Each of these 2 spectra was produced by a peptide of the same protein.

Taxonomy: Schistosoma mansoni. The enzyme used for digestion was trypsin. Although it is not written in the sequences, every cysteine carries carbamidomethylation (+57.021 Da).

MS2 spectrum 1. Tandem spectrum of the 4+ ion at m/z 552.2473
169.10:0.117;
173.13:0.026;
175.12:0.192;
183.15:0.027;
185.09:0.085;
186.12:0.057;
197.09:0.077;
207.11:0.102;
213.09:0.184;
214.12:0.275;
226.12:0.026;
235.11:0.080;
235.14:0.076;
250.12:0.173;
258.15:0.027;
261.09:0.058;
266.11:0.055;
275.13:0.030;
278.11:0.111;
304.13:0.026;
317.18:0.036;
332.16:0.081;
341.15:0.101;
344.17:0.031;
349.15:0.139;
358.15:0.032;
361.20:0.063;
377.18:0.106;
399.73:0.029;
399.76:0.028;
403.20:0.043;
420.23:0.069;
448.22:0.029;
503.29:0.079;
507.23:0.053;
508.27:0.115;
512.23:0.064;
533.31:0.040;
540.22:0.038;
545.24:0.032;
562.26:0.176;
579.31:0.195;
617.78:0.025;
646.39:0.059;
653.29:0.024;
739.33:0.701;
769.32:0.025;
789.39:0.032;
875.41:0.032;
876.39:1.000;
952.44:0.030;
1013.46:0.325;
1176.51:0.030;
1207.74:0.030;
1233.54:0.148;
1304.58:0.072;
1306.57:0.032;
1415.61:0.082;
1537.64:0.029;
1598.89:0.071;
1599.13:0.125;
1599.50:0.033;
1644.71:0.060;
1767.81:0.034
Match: VNYANPDQAGYHHCAFWR
Assignment confidence: 99%
Marked peaks: 876.39: y6+; 739.33: y5+; 1013.46: y7+; 214.12: b2+; 579.31: y4+; 175.12: y1+; 213.09: internal PD; 562.26: b5+; 250.12: internal NY-CO; 1233.54: y9+; 349.15: internal NYA; 508.27: y3+; 278.11: internal NY; 377.18: b3+; 207.11: internal YA-CO; 341.15: internal PDQ; 185.09: internal PD-CO; 1415.61: y11-NH3+; 235.11: internal YA; 197.09: b2-NH3+; 1304.58: y10+; 420.23: a4+; 361.20: y2+; 1644.71: y13+; 186.12: a2+; 507.23: y7++; 358.15: internal GYH; 545.24: b5-NH3+; 344.17: y2-NH3+; 1176.51: y8+; 275.13: internal HH; 448.22: b4+

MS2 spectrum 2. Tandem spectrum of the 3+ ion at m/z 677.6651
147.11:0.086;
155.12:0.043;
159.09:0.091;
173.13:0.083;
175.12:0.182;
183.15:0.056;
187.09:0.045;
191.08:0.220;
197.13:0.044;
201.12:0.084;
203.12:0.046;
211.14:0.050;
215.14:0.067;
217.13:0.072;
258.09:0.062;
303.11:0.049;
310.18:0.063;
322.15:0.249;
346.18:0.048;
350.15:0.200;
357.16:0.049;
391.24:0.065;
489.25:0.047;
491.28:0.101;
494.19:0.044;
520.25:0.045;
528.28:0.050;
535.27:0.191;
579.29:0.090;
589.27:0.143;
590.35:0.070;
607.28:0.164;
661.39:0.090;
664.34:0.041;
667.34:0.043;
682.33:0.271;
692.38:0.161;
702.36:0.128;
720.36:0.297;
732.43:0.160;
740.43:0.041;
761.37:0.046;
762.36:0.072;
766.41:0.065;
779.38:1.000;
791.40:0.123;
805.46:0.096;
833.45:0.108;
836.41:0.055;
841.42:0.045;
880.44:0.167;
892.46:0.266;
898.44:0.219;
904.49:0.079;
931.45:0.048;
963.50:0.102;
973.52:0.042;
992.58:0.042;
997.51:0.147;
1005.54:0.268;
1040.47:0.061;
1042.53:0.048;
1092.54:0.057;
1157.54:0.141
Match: LPDGHSIIASCTPFTMQR
Assignment confidence: 99%
Marked peaks: 779.38: y6+; 720.36: b7+; 682.33: y5+; 535.27: y4+; 175.12: y1+; 880.44: y7+; 607.28: b6+; 589.27: b6-H2O+; 702.36: b7-H2O+; 833.45: b8+; 805.46: a8+; 579.29: a6+; 201.12: internal SI; 173.13: internal SI-CO; 904.49: b9+; 762.36: y6-NH3+; 1040.47: y8+; 183.15: a2+; 211.14: b2+; 346.18: internal TPF; 761.37: y6-H2O+; 520.25: b5+; 973.52: b10-H2O+

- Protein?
  Gynecophoral canal protein (A0A3Q0KVH0).

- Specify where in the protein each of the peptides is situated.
  VNYANPDQAGYHHCAFWR (39-56), LPDGHSIIASCTPFTMQR (57-74).

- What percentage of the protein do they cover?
  36 of 760 amino acid residues (5%).